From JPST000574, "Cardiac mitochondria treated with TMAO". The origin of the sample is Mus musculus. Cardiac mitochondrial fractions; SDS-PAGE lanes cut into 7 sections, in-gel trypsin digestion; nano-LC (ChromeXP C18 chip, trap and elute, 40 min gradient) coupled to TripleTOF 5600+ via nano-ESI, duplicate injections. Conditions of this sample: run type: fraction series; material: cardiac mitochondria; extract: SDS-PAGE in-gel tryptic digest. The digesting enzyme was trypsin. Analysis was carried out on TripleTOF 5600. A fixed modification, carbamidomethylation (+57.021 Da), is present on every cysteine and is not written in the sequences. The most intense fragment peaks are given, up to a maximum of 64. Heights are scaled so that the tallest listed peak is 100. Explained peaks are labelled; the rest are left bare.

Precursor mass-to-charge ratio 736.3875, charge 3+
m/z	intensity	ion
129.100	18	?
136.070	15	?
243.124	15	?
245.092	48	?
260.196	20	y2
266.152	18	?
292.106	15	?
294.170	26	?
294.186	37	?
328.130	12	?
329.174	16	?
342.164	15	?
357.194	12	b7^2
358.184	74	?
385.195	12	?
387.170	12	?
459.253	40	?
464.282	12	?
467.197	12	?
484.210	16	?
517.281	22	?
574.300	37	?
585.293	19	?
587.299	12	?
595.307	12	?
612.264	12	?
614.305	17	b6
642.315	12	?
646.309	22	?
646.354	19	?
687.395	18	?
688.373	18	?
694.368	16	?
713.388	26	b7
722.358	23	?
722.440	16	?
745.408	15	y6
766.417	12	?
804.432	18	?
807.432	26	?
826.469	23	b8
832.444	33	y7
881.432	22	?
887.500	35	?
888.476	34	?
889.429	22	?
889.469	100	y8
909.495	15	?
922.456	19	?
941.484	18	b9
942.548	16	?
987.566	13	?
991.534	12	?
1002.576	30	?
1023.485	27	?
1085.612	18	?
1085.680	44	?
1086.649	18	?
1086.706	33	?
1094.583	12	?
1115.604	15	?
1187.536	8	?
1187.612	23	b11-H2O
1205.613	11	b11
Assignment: KLGADEVIDYTLGSVEEQLK, 90%
Formula: C97H159N23O35; Theoretical neutral mass: 2206.1369 Da; Mass error: +1.7 ppm; Matched intensity: 21%; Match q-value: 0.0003; Species: Mus musculus